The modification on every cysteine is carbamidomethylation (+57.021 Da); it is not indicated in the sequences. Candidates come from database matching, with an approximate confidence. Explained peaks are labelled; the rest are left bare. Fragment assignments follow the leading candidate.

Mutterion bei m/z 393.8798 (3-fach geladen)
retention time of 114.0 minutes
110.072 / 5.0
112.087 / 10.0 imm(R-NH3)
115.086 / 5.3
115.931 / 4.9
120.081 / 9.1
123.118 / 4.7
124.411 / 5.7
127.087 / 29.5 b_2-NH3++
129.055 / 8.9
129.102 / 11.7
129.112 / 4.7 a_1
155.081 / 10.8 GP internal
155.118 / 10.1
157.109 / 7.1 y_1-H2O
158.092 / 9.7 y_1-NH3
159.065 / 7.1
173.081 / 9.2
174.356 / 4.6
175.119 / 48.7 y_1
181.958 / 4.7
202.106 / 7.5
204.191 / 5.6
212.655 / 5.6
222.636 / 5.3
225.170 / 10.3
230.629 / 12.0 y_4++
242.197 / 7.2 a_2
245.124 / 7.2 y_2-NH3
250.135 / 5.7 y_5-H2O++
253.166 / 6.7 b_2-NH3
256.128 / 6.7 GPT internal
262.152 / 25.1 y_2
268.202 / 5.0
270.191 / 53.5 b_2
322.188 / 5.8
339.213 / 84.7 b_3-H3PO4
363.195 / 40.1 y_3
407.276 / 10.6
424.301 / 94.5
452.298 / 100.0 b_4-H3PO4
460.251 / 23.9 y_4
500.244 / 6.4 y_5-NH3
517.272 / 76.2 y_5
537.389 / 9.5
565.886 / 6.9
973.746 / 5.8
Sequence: RLS(ph)IIGPTSR (0.99)
Calculated monoisotopic mass: 1178.6173 Da; Taxon: Homo sapiens; Observed mass: 1178.618 Da; Stretches of unproven order: R1-L2, S3-I5

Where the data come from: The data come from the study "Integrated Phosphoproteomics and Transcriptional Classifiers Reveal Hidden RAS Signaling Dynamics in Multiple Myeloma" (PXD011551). The sample originates from Homo sapiens. Conditions of this sample: health: multiple myeloma; strain: MM.1S; extract: phosphopeptide enrichment (Fe3+-IMAC). The peptides result from digestion with trypsin. Instrument: Q Exactive Plus; fragmentation: HCD.